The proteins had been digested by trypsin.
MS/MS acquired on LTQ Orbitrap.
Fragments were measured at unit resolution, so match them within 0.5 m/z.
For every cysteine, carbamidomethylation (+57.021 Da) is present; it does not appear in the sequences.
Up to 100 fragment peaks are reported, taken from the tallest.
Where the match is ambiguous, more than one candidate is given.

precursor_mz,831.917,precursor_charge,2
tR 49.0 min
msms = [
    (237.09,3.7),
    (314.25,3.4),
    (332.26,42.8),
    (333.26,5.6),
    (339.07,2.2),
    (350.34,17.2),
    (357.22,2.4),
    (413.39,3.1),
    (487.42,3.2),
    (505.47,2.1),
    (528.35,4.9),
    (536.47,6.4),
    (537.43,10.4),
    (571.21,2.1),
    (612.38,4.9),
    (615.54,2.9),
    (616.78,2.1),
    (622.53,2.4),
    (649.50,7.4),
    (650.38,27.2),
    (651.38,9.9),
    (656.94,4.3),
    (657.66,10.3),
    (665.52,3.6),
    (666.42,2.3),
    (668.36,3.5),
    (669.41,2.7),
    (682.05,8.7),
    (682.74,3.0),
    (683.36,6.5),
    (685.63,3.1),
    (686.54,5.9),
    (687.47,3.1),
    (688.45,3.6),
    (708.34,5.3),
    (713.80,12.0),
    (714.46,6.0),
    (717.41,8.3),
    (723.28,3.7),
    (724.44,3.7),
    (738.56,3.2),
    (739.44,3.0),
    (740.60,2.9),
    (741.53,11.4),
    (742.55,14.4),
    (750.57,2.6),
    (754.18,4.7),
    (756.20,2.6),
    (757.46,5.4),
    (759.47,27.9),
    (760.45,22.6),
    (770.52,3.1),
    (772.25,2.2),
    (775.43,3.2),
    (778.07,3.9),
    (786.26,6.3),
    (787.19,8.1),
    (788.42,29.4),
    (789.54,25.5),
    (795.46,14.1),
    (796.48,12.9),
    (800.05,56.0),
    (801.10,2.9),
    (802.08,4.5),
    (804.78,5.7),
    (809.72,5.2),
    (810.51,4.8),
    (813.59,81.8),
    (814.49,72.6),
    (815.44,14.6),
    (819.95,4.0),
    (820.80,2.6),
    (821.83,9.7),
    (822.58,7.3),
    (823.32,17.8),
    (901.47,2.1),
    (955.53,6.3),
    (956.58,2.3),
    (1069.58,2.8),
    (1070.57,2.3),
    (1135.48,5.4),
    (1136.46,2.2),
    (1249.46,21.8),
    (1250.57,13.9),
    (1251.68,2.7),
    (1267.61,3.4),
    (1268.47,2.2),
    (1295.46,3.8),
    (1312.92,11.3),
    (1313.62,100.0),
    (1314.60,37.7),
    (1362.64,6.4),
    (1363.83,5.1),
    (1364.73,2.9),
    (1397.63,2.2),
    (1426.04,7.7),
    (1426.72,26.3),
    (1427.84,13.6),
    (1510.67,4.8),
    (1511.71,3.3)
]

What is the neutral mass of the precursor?
The value is 1661.819 Da, the product of (m/z − 1.00728) and 2.

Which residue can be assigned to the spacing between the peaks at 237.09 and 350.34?
A difference of 113.25 is observed; it matches leucine or isoleucine (L/I), residue mass 113.08.

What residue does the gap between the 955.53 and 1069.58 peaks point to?
Gap of 114.05 observed, consistent with residue mass 114.04 for asparagine (N).

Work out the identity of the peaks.
413.39 is y3 +LFK[+6.0201], 528.35 is y4 +D, 955.53 is y8, 1069.58 is y9 +N, 1313.62 is y11 +PM[+15.9949], 657.66 is y11^2, 1426.72 is y12 +I, 713.80 is y12^2, 237.09 is b2 +HV, 350.34 is b3 +I, 708.34 is b6 +PM[+15.9949]N, 1135.48 is b10, 1510.67 is b13 +DLF, 332.26 is b3-H2O, 788.42 is b7-NH3, 901.47 is b8-H2O, 956.58 is y8 iso1, 1070.57 is y9 iso1, 1136.46 is b10 iso1, 1314.60 is y11 iso1, 1427.84 is y12 iso1, 1511.71 is b13 iso1

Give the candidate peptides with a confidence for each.
HVIPM[+15.9949]NPNTDDLFK[+6.0201] [confident, 98%]

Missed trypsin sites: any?
Zero.

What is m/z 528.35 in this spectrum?
At m/z 528.35 the ion is y4, which denotes the last 4 residues (DLFK), charge 1+.

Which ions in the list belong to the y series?
y3, y4, y8, y9, y11 and y12.

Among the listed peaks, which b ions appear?
b2, b3, b6, b10 and b13.